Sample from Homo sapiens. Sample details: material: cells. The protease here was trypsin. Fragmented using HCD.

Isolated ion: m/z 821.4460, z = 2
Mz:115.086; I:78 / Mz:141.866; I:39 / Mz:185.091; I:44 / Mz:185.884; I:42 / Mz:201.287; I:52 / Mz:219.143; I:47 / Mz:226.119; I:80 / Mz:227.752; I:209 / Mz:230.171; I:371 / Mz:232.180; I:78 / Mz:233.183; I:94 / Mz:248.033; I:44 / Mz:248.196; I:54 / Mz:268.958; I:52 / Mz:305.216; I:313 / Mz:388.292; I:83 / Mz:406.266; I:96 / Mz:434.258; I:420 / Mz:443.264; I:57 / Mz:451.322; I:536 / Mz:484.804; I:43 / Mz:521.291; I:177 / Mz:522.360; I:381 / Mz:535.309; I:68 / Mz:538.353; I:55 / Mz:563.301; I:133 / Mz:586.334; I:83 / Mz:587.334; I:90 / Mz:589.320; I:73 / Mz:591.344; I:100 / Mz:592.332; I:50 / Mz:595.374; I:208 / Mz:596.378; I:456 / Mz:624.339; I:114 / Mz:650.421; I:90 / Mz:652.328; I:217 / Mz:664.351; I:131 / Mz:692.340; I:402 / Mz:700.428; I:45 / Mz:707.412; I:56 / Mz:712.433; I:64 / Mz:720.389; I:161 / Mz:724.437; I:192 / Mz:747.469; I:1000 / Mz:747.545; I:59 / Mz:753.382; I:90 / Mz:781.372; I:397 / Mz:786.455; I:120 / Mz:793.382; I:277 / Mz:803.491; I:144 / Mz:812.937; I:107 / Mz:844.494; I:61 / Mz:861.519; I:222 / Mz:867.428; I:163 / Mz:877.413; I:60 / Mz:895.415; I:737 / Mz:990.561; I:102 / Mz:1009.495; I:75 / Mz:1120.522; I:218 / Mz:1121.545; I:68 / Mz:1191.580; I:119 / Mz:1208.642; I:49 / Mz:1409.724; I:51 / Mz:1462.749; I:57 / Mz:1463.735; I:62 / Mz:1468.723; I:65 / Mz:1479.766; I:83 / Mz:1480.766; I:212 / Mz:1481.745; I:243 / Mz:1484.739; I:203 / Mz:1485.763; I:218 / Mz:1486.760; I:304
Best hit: (tmtpro)-ESMENPQAK(tmtpro)
Confidence in the match: 99%
Mods: a TMTpro tag on the N-terminus and a TMTpro tag on K9 | Molecular formula: C57[13C]14H118N14[15N]4O23S | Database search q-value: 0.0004
Ion assignments: 226.119 = int. PQ; 305.216 = tag ion; 406.266 = a1; 434.258 = b1; 451.322 = y1; 521.291 = b2; 522.360 = y2; 624.339 = a3; 650.421 = y3; 652.328 = b3; 747.469 = y4; 753.382 = a4; 781.372 = b4; 812.937 = precursor-17^2; 844.494 = y5-17; 861.519 = y5; 867.428 = a5; 877.413 = b5-18; 895.415 = b5; 990.561 = y6; 1120.522 = b7; 1191.580 = b8; 1208.642 = y8